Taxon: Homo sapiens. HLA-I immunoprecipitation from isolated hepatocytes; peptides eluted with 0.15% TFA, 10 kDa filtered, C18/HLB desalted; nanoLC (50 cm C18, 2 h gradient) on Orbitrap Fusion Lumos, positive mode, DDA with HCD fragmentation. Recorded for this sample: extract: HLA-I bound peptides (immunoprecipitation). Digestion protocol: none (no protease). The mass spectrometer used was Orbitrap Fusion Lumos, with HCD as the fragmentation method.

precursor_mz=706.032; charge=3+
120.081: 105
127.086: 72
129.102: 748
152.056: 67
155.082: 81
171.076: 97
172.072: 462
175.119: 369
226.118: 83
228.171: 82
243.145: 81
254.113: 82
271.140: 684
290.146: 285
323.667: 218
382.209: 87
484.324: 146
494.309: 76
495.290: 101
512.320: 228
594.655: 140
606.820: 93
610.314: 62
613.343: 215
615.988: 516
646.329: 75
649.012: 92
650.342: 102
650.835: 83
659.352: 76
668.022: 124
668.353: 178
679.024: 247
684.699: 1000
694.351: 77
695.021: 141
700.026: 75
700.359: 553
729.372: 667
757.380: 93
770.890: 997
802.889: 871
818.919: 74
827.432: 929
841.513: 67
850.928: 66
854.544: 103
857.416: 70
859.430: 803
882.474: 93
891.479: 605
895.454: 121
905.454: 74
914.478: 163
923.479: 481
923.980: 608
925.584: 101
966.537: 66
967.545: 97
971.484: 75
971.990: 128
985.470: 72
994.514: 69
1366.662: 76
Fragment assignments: [(175.12, "y1+ +R"), (290.15, "y2+ +D"), (646.33, "y5+ +RAE"), (323.67, "y5++"), (606.82, "y10++"), (650.34, "y11++ +S"), (729.37, "y13++ +GT"), (802.89, "y14++ +M[Oxidation]"), (859.43, "y15++ +I"), (923.48, "y16++ +K"), (615.99, "y16+++"), (649.01, "y17+++ +V"), (668.02, "y18+++ +G"), (172.07, "b2+ +NG"), (271.14, "b3+ +V"), (512.32, "b5+ +KI"), (659.35, "b6+ +M[Oxidation]"), (971.48, "b18++"), (857.42, "y7-NH3+"), (985.47, "y8-NH3+"), (770.89, "y14-CH4SO++"), (827.43, "y15-CH4SO++"), (891.48, "y16-CH4SO++"), (914.48, "y16-H2O++"), (254.11, "b3-NH3+"), (382.21, "b4-NH3+"), (494.31, "b5-H2O+"), (495.29, "b5-NH3+"), (905.45, "b17-NH3++"), (243.15, "a3+"), (484.32, "a5+"), (684.70, "precursor-CH4SO+++"), (700.03, "precursor-H2O+++"), (700.36, "precursor-NH3+++"), (228.17, "internal VK"), (668.35, "y18+++ isotope"), (923.98, "y16++ isotope"), (971.99, "b18++ isotope")]
Best hit: NGVKIM[Oxidation]GTSPLQIDRAEDR (confidence 0.99)
Elemental formula: C87H150N28O31S
Monoisotopic mass: 2115.0743 Da
Cleavages seen: 11 of 18
Protein match: Carbamoyl-phosphate synthase [ammonia], mitochondrial (CPS1, P31327)
Position in protein: 1071-1089
Taxon: Homo sapiens